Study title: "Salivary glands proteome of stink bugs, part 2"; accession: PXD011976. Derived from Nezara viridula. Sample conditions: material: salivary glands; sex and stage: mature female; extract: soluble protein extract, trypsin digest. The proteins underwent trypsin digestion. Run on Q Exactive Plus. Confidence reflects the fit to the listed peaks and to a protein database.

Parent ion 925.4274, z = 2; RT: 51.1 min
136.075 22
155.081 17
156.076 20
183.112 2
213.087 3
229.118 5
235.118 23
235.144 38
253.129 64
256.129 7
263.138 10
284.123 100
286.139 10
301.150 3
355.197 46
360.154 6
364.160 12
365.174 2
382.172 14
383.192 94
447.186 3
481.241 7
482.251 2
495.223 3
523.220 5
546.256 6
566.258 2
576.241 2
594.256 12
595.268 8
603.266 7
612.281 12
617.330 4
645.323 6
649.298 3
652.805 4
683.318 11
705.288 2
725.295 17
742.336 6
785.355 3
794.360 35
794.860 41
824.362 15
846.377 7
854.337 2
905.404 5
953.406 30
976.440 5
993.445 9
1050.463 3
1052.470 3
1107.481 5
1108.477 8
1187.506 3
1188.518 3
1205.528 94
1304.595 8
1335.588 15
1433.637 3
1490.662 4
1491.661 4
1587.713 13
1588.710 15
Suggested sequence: YVPGEVPDFYAMVEPH [confident]
Mods: none
Elemental formula: C87H120N18O25S
Theoretical neutral mass: 1848.8393 Da
Precursor error: +0.5 ppm
Share of listed intensity explained: 82%
Bond coverage: 14 of 15
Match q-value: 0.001
Neutral mass: 1848.840 Da
Order not fixed by the main ion series: Y1-V2
Peak identities: imm(Y) 136.08, int. PG 155.08, y1 156.08, int. PD 213.09, int. EV 229.12, y2-H2O 235.12, a2 235.14, y2 253.13, b2 263.14, int. PGE 284.12, int. GEV 286.14, int. PDF 360.15, y3-H2O 364.16, y3 382.17, int. VPGE 383.19, y4 481.24, int. PDFY 523.22, b5 546.26, int. PDFYA 594.26, int. PGEVPD 595.27, y10²⁺ 603.27, y5 612.28, a6 617.33, b6 645.32, y11²⁺ 652.81, y6 683.32, int. PDFYAM 725.30, y14-H2O²⁺ 785.36, y14²⁺ 794.36, y14²⁺ isotope 794.86, y7 846.38, y8 993.45, y9 1108.48, y10 1205.53, y11 1304.60, y12 1433.64, y13 1490.66, y13 isotope 1491.66, y14 1587.71, y14 isotope 1588.71